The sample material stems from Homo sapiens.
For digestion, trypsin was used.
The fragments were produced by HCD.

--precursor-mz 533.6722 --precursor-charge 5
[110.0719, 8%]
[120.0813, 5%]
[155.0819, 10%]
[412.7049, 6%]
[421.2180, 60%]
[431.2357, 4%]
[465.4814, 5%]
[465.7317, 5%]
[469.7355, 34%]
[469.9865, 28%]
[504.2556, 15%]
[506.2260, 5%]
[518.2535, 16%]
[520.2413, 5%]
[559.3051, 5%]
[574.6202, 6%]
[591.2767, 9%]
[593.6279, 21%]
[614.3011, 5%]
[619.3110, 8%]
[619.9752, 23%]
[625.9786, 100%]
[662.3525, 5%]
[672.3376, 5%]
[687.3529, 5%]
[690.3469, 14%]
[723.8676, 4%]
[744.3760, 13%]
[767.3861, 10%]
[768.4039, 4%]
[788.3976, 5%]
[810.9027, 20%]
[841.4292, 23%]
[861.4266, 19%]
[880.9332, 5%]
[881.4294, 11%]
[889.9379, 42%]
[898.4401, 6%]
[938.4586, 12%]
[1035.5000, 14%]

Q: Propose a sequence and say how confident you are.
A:
  VDFSGIAVPGTSSSRPQHPGQQQQR: 0.99

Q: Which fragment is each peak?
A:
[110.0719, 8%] [imm. H]
[120.0813, 5%] [imm. F]
[155.0819, 10%] [PG internal]
[412.7049, 6%] [y7-NH3(2+)]
[421.2180, 60%] [y7(2+)]
[431.2357, 4%] [y3]
[465.4814, 5%] [unknown]
[465.7317, 5%] [unknown]
[469.7355, 34%] [unknown]
[469.9865, 28%] [unknown]
[504.2556, 15%] [unknown]
[506.2260, 5%] [b5]
[518.2535, 16%] [unknown]
[520.2413, 5%] [unknown]
[559.3051, 5%] [unknown]
[574.6202, 6%] [y15(3+)]
[591.2767, 9%] [unknown]
[593.6279, 21%] [y16(3+)]
[614.3011, 5%] [unknown]
[619.3110, 8%] [b6]
[619.9752, 23%] [unknown]
[625.9786, 100%] [y17(3+)]
[662.3525, 5%] [a7]
[672.3376, 5%] [b7-H2O]
[687.3529, 5%] [y5]
[690.3469, 14%] [b7]
[723.8676, 4%] [y12(2+)]
[744.3760, 13%] [y6]
[767.3861, 10%] [y13(2+)]
[768.4039, 4%] [unknown]
[788.3976, 5%] [unknown]
[810.9027, 20%] [y14(2+)]
[841.4292, 23%] [y7]
[861.4266, 19%] [y15(2+)]
[880.9332, 5%] [y16-H2O(2+)]
[881.4294, 11%] [y16-NH3(2+)]
[889.9379, 42%] [y16(2+)]
[898.4401, 6%] [unknown]
[938.4586, 12%] [y17(2+)]
[1035.5000, 14%] [unknown]

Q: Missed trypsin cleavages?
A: None.

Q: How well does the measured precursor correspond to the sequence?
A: The theoretical value, m/z 533.6706, yields a relative error of +3.1 ppm.

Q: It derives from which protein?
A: Protein DDI1 homolog 1 (DDI1, Q8WTU0), residues 94 to 118.